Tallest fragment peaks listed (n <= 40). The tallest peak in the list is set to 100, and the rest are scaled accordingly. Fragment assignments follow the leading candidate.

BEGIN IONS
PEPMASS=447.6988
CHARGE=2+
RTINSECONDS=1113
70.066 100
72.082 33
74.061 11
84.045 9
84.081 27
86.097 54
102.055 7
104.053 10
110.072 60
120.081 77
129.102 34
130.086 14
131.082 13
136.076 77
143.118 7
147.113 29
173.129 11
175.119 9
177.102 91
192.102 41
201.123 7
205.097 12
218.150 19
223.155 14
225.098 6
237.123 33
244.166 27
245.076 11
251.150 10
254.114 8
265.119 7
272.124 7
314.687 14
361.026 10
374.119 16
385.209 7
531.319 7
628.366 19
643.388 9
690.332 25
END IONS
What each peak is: no assignments
Sequence: unidentified

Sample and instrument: Digested with trypsin. Fragmentation: HCD.